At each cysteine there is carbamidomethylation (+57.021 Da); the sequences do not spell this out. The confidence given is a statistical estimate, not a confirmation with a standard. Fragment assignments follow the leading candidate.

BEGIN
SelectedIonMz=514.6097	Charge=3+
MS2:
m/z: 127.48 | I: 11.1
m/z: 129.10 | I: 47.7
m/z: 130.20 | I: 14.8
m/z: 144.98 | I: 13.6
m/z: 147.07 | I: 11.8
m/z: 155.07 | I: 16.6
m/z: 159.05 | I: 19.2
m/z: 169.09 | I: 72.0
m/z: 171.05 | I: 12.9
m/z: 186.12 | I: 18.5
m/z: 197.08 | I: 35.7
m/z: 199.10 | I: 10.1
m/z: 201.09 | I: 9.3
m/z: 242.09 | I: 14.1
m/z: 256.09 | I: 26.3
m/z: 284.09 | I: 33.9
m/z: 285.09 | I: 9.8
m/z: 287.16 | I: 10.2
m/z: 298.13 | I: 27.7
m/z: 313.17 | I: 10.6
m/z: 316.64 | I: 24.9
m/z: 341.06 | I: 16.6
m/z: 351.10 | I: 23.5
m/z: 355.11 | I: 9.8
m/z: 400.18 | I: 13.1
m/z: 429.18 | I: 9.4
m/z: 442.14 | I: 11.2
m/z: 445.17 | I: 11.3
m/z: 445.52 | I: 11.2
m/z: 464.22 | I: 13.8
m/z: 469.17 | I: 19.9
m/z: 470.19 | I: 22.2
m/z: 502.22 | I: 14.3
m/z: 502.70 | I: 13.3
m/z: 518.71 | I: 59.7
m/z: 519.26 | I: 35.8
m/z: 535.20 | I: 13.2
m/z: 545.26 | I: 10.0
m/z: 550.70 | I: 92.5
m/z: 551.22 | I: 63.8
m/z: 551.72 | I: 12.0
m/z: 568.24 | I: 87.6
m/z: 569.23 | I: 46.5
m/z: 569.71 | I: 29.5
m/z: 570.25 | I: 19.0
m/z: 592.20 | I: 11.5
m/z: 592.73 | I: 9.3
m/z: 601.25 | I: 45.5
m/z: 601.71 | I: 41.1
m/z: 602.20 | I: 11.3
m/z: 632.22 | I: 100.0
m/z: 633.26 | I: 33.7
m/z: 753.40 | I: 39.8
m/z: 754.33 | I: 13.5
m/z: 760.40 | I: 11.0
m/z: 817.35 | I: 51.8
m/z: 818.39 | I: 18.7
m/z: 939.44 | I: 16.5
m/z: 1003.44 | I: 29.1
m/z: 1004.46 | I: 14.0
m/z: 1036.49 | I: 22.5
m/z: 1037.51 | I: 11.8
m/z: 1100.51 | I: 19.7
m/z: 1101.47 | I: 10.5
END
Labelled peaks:
m/z 147.07: y(1) +K
m/z 351.10: y(3) +GM(+15.99)
m/z 464.22: y(4) +L
m/z 535.20: y(5) +A
m/z 632.22: y(6) +P
m/z 316.64: y(6)(2+)
m/z 760.40: y(7) +K
m/z 817.35: y(8) +G
m/z 1003.44: y(9) +W
m/z 502.22: y(9)(2+)
m/z 1100.51: y(10) +P
m/z 550.70: y(10)(2+)
m/z 601.25: y(11)(2+) +T
m/z 144.98: b(2) +SG
m/z 242.09: b(3) +P
m/z 341.06: b(4) +V
m/z 442.14: b(5) +T
m/z 129.10: y(1)-H2O
m/z 159.05: imm W
m/z 633.26: y(6) M+1
m/z 818.39: y(8) M+1
m/z 1004.46: y(9) M+1
m/z 1101.47: y(10) M+1
Rank 1: SGPVTPWGKPALGM(+15.99)K
Posterior probability: 0.99
Not ruled out: none found
Molecular formula: C70H112N18O19S | Theoretical neutral mass: 1540.8072 Da | Mass error: +0.1 ppm | Explained intensity: 40% | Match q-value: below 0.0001 | Organism: Trichodesmium erythraeum | Observed mass: 1540.807 Da

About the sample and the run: The specimen is from Trichodesmium erythraeum IMS101. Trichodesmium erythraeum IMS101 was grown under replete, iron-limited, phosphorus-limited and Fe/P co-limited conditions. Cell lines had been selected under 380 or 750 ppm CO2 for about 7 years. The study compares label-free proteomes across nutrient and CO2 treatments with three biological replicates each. Recorded for this sample: strain: IMS101. Digested with trypsin. Acquisition was done on Orbitrap Fusion. Expect fragment mass errors of up to 0.5 m/z.